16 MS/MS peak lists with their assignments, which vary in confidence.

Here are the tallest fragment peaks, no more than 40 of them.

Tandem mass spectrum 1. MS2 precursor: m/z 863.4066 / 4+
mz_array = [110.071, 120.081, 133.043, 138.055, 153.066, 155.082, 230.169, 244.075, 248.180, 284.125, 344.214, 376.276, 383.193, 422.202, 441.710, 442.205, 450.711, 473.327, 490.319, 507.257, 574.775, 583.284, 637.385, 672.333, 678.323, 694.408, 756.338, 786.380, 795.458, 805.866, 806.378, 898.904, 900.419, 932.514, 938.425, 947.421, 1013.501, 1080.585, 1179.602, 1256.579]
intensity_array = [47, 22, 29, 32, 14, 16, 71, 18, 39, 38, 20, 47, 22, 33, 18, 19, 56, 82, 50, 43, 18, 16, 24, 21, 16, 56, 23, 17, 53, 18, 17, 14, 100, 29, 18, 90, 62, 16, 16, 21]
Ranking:
- (tmt)-NPC(cam)ANGGLC(cam)TVLAPGEVGC(cam)DC(cam)SHTGFGGK(tmt) (prob. 0.99)
Species: Homo sapiens | Measured neutral mass: 3449.597 Da | Order taken from the database: P2-A4, C9-A13, G15-E16, G18-S22
Interpreted peaks:
376.276	y1
490.319	y3
637.385	y4
694.408	y5
795.458	y6
932.514	y7
756.338	y12^2
805.866	y13^2
898.904	y15^2
947.421	y16^2
344.214	b1
672.333	b4
786.380	b5
900.419	b7
1013.501	b8
938.425	y16-H2O^2
583.284	b3-H2O
1256.579	b10-H2O
155.082	internal PG
284.125	internal PGE
383.193	internal PGEV
110.071	immonium H
120.081	immonium F
133.043	immonium C(cam)
230.169	tag ion

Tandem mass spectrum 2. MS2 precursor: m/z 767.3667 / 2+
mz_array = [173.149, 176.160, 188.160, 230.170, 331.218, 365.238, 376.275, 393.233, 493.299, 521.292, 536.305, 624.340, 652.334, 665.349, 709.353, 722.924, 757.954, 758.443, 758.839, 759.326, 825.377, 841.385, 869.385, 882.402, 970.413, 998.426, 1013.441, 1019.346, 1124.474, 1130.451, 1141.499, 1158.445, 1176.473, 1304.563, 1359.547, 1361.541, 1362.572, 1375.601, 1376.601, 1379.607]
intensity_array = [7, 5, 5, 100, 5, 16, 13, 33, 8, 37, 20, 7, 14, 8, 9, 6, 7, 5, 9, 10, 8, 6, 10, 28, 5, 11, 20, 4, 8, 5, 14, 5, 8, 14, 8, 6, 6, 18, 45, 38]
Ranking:
- (tmt)-YQMGC(cam)EC(cam)K(tmt) (prob. 0.99)
Species: Homo sapiens | Measured neutral mass: 1532.719 Da | Order taken from the database: none
Interpreted peaks:
376.275	y1
536.305	y2
665.349	y3
825.377	y4
882.402	y5
1013.441	y6
1141.499	y7
393.233	b1
521.292	b2
652.334	b3
709.353	b4
869.385	b5
998.426	b6
1124.474	y7-NH3
365.238	a1
493.299	a2
624.340	a3
841.385	a5
230.170	tag ion

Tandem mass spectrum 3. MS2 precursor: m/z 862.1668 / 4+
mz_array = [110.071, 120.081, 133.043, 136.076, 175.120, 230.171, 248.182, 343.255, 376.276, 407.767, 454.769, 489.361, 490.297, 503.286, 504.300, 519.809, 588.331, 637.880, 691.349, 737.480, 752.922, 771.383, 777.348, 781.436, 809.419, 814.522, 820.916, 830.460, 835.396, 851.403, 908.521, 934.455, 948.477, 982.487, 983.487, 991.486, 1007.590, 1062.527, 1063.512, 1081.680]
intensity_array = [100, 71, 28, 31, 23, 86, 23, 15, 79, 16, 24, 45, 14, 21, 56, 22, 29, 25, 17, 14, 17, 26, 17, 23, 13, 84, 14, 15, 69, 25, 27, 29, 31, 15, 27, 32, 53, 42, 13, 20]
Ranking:
- (tmt)-LC(cam)M(ox)GSGLNLC(cam)EPNNK(tmt)EGYYGYTGAFR (prob. 0.45)
- (tmt)-LC(cam)MGSGLNLC(cam)EP(ox)NNK(tmt)EGYYGYTGAFR (prob. 0.45)
Positional isomers that this scan does not fully resolve.
Species: Homo sapiens | Measured neutral mass: 3444.638 Da
Interpreted peaks for the leading candidate:
175.120	y1
771.383	y7
934.455	y8
820.916	y12^2
983.487	y15^2
343.255	b1
503.286	b2
851.403	b6
120.081	immonium F
133.043	immonium C(cam)
136.076	immonium Y
230.171	tag ion

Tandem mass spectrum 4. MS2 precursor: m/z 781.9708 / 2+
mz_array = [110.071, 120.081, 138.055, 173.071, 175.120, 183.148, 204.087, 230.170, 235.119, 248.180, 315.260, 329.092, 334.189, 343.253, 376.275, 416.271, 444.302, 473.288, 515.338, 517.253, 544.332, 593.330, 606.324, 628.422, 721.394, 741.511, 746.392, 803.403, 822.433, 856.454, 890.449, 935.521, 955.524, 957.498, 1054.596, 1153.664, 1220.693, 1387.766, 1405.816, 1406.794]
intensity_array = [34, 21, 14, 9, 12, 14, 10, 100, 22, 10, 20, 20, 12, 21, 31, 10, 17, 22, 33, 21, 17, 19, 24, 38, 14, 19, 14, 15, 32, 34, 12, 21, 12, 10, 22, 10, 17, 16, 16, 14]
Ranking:
- (tmt)-ITAIITQGC(cam)K(tmt) (prob. 0.99)
Species: Homo sapiens | Measured neutral mass: 1561.927 Da | Order taken from the database: G8-C9
Interpreted peaks:
376.275	y1
593.330	y3
721.394	y4
822.433	y5
935.521	y6
1220.693	y9
343.253	b1
444.302	b2
515.338	b3
628.422	b4
741.511	b5
315.260	a1
230.170	tag ion

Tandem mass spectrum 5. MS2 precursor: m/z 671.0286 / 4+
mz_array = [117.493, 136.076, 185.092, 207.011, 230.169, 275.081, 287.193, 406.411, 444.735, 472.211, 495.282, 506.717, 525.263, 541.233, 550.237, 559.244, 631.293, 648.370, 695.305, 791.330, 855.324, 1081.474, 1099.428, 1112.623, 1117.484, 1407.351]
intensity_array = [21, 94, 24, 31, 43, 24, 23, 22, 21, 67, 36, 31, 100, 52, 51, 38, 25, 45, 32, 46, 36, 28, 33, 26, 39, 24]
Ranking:
- (tmt)-QHMDSDSSPSSSSTYC(cam)NQM(ox)MR (prob. 0.45)
- (tmt)-QHMDSDSSPSSSSTYC(cam)NQMM(ox)R (prob. 0.45)
Positional isomers that this scan does not fully resolve.
Species: Homo sapiens | Measured neutral mass: 2680.085 Da
Interpreted peaks for the leading candidate:
695.305	y5
855.324	y6
495.282	b2
472.211	b6^2
1117.484	b8
559.244	b8^2
791.330	y6-CH4SO
506.717	b7-H2O^2
550.237	b8-H2O^2
185.092	internal SP
275.081	internal C(cam)N
136.076	immonium Y
230.169	tag ion

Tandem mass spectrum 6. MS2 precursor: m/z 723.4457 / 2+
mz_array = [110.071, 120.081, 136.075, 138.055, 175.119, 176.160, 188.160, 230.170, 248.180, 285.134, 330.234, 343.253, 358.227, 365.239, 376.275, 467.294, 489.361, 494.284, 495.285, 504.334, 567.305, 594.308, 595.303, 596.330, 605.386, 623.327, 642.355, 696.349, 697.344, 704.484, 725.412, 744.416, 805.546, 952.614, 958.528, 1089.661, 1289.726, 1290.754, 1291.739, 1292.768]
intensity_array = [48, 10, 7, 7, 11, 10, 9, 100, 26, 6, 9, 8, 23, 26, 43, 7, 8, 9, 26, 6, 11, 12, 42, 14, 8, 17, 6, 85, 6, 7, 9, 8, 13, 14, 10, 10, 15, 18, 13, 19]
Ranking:
- (tmt)-QHFTTLIK(tmt) (prob. 0.98)
Species: Homo sapiens | Measured neutral mass: 1444.877 Da | Order taken from the database: T4-L6
Interpreted peaks:
376.275	y1
489.361	y2
358.227	b1
495.285	b2
642.355	b3
330.234	a1
467.294	a2
110.071	immonium H
120.081	immonium F
230.170	tag ion

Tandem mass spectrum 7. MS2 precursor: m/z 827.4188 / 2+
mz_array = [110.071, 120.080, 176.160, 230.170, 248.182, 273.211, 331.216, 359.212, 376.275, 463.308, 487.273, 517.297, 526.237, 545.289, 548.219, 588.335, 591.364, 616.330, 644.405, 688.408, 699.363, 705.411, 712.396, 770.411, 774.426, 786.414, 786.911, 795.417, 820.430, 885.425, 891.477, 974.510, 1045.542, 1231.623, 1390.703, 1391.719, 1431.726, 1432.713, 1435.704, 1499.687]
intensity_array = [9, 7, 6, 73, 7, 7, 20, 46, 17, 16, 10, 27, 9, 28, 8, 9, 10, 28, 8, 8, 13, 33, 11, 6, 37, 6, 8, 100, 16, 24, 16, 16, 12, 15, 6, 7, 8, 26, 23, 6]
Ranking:
- (tmt)-EWAM(ox)ADNQSK(tmt) (prob. 0.99)
Species: Homo sapiens | Measured neutral mass: 1652.823 Da | Order taken from the database: none
Interpreted peaks:
376.275	y1
463.308	y2
591.364	y3
705.411	y4
820.430	y5
891.477	y6
359.212	b1
545.289	b2
616.330	b3
974.510	y7-CH4SO
1045.542	y8-CH4SO
1231.623	y9-CH4SO
699.363	b4-CH4SO
885.425	b6-CH4SO
331.216	a1
517.297	a2
588.335	a3
795.417	prec-CH4SO^2
230.170	tag ion

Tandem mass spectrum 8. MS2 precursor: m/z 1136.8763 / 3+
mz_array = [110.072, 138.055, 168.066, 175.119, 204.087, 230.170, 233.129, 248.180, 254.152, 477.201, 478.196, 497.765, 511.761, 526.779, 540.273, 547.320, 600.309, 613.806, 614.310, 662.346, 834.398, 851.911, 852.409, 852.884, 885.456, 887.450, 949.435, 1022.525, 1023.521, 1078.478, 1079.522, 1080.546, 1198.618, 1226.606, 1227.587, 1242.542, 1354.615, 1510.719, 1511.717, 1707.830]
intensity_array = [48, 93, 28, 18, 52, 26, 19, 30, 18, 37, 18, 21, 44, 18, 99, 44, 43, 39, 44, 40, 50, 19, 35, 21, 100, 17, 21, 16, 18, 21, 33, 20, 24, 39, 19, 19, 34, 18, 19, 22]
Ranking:
- (tmt)-TYIYDHGFPYTDPVGVLYEDGDDTVATR (prob. 0.90)
Species: Homo sapiens | Measured neutral mass: 3407.607 Da | Order taken from the database: T1-D5, P9-D12, P13-V14, G15-V16, L17-Y18, G21-D22, T24-T27
Interpreted peaks:
175.119	y1
547.320	y5
662.346	y6
834.398	y8
949.435	y9
1078.478	y10
1354.615	y12
1510.719	y14
885.456	b5
1022.525	b6
511.761	b6^2
1079.522	b7
540.273	b7^2
1226.606	b8
613.806	b8^2
851.911	b12^2
1198.618	a8
254.152	internal PVG
477.201	internal PYTD
110.072	immonium H
230.170	tag ion
614.310	b8^2 13C
852.409	b12^2 13C
1023.521	b6 13C
1511.717	y14 13C

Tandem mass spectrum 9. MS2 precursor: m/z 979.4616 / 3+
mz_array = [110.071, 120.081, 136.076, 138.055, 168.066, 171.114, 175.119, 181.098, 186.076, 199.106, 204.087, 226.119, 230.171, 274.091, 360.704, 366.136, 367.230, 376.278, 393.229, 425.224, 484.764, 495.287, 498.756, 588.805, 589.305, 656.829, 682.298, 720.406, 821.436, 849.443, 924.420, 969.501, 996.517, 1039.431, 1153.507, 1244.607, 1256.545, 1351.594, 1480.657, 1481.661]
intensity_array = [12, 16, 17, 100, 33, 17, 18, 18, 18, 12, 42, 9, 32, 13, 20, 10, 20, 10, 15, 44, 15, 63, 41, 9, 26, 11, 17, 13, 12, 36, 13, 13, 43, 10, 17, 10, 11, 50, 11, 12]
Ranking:
- (tmt)-HQPQEFPTYVEPTNDEIC(cam)EAFR (prob. 0.99)
Measured neutral mass: 2935.363 Da | Order taken from the database: P3-Q4, P7-V10, P12-T13, E16-I17, C18-E19, A20-F21
Interpreted peaks:
175.119	y1
393.229	y3
682.298	y5
924.420	y7
1039.431	y8
1153.507	y9
1351.594	y11
1480.657	y12
367.230	b1
495.287	b2
720.406	b4
360.704	b4^2
849.443	b5
425.224	b5^2
996.517	b6
498.756	b6^2
588.805	b8-H2O^2
589.305	b8-NH3^2
171.114	internal PT-CO
181.098	internal PT-H2O
199.106	internal PT
226.119	internal QP
110.071	immonium H
120.081	immonium F
136.076	immonium Y
230.171	tag ion
1481.661	y12 13C

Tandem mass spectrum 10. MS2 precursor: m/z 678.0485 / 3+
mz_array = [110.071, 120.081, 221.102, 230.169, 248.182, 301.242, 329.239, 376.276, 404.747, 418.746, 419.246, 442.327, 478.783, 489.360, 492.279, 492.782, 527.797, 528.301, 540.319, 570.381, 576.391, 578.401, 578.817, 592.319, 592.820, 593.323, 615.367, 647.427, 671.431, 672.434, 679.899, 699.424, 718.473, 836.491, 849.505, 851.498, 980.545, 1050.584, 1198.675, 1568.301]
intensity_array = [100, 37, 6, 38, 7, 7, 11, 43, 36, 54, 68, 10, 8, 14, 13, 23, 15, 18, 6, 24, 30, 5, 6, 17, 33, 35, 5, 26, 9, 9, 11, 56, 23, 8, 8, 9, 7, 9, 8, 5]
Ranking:
- (tmt)-VIQEHFAEMAASLK(tmt) (prob. 0.99)
Species: Homo sapiens | Measured neutral mass: 2031.124 Da | Order taken from the database: none
Interpreted peaks:
376.276	y1
489.360	y2
576.391	y3
647.427	y4
718.473	y5
849.505	y6
329.239	b1
442.327	b2
570.381	b3
699.424	b4
418.746	b5^2
492.279	b6^2
527.797	b7^2
592.319	b8^2
301.242	a1
671.431	a4
110.071	immonium H
120.081	immonium F
230.169	tag ion
528.301	b7^2 13C

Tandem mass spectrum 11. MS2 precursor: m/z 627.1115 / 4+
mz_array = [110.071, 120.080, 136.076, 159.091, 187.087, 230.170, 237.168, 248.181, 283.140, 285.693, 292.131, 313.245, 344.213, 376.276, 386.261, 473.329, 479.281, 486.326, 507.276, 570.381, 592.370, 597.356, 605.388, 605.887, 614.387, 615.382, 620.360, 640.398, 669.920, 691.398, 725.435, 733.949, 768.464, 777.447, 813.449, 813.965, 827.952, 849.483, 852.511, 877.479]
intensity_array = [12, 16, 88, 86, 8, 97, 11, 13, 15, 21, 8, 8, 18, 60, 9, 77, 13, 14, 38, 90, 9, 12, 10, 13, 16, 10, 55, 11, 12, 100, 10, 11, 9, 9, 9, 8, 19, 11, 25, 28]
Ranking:
- (tmt)-NYLAWYQQK(tmt)PGQPPK(tmt) (prob. 0.99)
Species: Homo sapiens | Measured neutral mass: 2504.417 Da | Order taken from the database: Y6-Q8, P10-Q12
Interpreted peaks:
376.276	y1
473.329	y2
237.168	y2^2
570.381	y3
285.693	y3^2
852.511	y6
605.388	y7^2
344.213	b1
507.276	b2
620.360	b3
691.398	b4
877.479	b5
479.281	a2
592.370	a3
849.483	a5
283.140	internal PGQ
292.131	internal YQ
486.326	internal QK(tmt)
640.398	internal QK(tmt)PG
777.447	internal YQQK(tmt)
136.076	immonium Y
159.091	immonium W
230.170	tag ion
605.887	y7^2 13C

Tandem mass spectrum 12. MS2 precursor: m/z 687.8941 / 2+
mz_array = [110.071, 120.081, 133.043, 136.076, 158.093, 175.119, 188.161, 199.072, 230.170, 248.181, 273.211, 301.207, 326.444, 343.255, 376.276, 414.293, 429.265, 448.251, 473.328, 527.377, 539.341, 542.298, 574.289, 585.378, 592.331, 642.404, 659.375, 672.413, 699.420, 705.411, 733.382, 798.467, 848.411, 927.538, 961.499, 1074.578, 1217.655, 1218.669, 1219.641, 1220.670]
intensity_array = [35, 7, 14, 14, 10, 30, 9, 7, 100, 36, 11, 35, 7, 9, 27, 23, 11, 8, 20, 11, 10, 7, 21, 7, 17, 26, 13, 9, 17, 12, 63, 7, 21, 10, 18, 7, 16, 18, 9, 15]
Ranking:
- (tmt)-AIIDGVESVSR (prob. 0.99)
Species: Homo sapiens | Measured neutral mass: 1373.774 Da | Order taken from the database: V6-E7, S8-S10
Interpreted peaks:
175.119	y1
448.251	y4
733.382	y7
848.411	y8
961.499	y9
1074.578	y10
301.207	b1
414.293	b2
527.377	b3
642.404	b4
699.420	b5
927.538	b7
158.093	y1-NH3
273.211	a1
230.170	tag ion

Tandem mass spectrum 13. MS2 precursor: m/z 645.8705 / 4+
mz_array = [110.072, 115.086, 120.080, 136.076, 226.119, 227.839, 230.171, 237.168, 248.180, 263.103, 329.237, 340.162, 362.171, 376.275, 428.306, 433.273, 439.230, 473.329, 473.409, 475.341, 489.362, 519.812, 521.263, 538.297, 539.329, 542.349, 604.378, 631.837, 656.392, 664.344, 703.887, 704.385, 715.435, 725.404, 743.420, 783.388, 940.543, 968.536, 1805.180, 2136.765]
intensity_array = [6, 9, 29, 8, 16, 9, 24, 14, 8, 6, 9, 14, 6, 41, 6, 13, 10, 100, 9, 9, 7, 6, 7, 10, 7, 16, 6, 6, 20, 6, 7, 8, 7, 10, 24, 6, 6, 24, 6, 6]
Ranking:
- (tmt)-VVNNSPQPQNVVFDVQIPK(tmt) (prob. 0.90)
Species: Homo sapiens | Measured neutral mass: 2579.453 Da | Order taken from the database: P6-Q7, P8-I17
Interpreted peaks:
376.275	y1
473.329	y2
237.168	y2^2
329.237	b1
428.306	b2
542.349	b3
656.392	b4
743.420	b5
968.536	b7
940.543	a7
226.119	internal PQ
263.103	internal FD
340.162	internal PQN
362.171	internal VFD
439.230	internal PQNV
538.297	internal PQNVV
664.344	internal PQPQNV
120.080	immonium F
230.171	tag ion

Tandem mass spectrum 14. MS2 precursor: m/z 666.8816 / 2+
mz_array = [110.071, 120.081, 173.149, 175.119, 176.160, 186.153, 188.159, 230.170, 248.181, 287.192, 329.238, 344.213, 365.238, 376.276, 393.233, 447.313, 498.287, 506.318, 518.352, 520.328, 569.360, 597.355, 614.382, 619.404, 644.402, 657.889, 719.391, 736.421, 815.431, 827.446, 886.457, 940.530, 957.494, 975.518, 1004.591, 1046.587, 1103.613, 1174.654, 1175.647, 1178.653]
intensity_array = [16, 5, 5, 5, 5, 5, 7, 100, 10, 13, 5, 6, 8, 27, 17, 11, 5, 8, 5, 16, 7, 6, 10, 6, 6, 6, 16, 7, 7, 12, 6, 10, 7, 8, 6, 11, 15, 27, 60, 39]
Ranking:
- (tmt)-YLGSYSGK(tmt) (prob. 0.98)
Species: Homo sapiens | Measured neutral mass: 1331.749 Da | Order taken from the database: G3-Y5, S6-G7
Interpreted peaks:
376.276	y1
520.328	y3
827.446	y6
940.530	y7
393.233	b1
506.318	b2
957.494	b7
365.238	a1
230.170	tag ion

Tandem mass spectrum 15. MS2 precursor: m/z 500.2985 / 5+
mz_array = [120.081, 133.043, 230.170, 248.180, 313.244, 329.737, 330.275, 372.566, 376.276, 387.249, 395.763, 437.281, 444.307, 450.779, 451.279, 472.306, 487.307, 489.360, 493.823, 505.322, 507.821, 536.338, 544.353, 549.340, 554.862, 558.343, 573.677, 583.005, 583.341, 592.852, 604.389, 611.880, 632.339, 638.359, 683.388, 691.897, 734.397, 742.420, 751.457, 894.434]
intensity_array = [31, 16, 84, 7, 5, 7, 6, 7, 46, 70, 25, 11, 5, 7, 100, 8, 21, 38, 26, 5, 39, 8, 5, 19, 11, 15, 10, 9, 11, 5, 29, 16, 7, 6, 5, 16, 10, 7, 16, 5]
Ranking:
- (tmt)-AK(tmt)DQLTC(cam)NK(tmt)FDLK(tmt) (prob. 0.99)
Species: Homo sapiens | Measured neutral mass: 2496.456 Da | Order taken from the database: A1-K2
Interpreted peaks:
376.276	y1
489.360	y2
604.389	y3
751.457	y4
554.862	y5^2
611.880	y6^2
691.897	y7^2
742.420	y8^2
329.737	b2^2
387.249	b3^2
451.279	b4^2
507.821	b5^2
558.343	b6^2
638.359	b7^2
583.005	b9^3
683.388	y7-NH3^2
549.340	b6-H2O^2
472.306	internal NK(tmt)
632.339	internal C(cam)NK(tmt)
120.081	immonium F
133.043	immonium C(cam)
230.170	tag ion
583.341	b9^3 13C

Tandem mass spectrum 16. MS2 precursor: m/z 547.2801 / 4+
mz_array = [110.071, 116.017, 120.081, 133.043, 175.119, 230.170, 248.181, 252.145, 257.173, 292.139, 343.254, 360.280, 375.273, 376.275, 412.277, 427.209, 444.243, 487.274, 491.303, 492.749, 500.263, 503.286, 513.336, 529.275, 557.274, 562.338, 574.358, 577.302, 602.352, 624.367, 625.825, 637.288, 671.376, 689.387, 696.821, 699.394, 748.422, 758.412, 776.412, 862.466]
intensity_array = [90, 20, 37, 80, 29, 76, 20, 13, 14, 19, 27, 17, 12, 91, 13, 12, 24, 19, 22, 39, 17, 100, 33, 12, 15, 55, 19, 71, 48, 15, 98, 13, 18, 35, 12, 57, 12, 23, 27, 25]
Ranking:
- (tmt)-IC(cam)VSSC(cam)PPGHYHADK(tmt) (prob. 0.99)
Species: Homo sapiens | Measured neutral mass: 2185.091 Da | Order taken from the database: P8-G9
Interpreted peaks:
376.275	y1
491.303	y2
562.338	y3
699.394	y4
862.466	y5
500.263	y6^2
577.302	y8^2
625.825	y9^2
343.254	b1
503.286	b2
602.352	b3
689.387	b4
776.412	b5
671.376	b4-H2O
758.412	b5-H2O
574.358	a3
748.422	a5
292.139	internal PGH
110.071	immonium H
133.043	immonium C(cam)
230.170	tag ion

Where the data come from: The sample material stems from Homo sapiens. Recorded for this sample: material: vitreous humor. Digestion protease: trypsin. Fragmentation: HCD; instrument: Orbitrap Exploris 480.